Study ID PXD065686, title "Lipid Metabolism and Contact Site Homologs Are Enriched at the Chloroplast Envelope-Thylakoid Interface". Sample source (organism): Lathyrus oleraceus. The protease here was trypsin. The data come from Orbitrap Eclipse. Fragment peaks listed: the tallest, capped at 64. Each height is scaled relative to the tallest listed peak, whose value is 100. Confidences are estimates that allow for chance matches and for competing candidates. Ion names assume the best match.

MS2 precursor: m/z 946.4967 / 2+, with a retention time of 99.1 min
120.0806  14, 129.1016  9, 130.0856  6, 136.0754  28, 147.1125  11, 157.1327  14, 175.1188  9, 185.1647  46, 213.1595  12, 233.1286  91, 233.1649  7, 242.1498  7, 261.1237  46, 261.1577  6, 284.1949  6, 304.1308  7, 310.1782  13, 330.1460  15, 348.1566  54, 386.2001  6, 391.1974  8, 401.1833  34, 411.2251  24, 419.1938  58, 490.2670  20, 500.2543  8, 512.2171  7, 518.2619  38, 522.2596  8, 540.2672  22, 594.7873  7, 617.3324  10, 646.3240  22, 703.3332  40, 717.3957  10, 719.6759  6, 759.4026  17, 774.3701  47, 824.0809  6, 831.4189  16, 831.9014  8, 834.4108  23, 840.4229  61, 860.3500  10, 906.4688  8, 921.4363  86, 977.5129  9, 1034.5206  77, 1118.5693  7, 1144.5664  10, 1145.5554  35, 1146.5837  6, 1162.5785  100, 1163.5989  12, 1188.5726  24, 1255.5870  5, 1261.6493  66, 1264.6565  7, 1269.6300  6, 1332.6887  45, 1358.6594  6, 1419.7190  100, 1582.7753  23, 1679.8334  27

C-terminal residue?
Lysine (K)

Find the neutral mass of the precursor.
Subtract 1.00728 from the m/z and multiply the result by 2: 1890.979 Da.

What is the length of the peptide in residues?
It contains 16 residues.

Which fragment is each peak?
147.1125 y1 +K, 310.1782 y2 +Y, 411.2251 y3 +T, 540.2672 y4 +E, 703.3332 y5 +Y, 774.3701 y6 +A, 921.4363 y7 +F, 1034.5206 y8 +L, 1162.5785 y9 +Q, 1261.6493 y10 +V, 1332.6887 y11 +A, 1419.7190 y12 +S, 1582.7753 y13 +Y, 1679.8334 y14 +P, 840.4229 y14^2, 213.1595 b2 +VI, 129.1016 y1-H2O, 130.0856 y1-NH3, 522.2596 y4-H2O, 1144.5664 y9-H2O, 1145.5554 y9-NH3, 831.4189 y14-H2O^2, 831.9014 y14-NH3^2, 185.1647 a2, 233.1286 int(PY-CO), 242.1498 int(QL), 261.1237 int(PY), 330.1460 int(PYS-H2O), 348.1566 int(PYS), 419.1938 int(PYSA), 518.2619 int(PYSAV), 646.3240 int(PYSAVQ), 120.0806 Imm-F, 136.0754 Imm-Y

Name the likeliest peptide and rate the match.
VIPYSAVQLFAYETYK
Estimated confidence: firm, 99%

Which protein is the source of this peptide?
Uncharacterized protein (KIW84_034204, A0A9D4Y2V5, Pisum sativum), residues 181 to 196.

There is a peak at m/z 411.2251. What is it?
The peak at m/z 411.2251 is the ion y3, which here means the last 3 residues (TYK), charge 1+.

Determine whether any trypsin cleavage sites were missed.
Zero.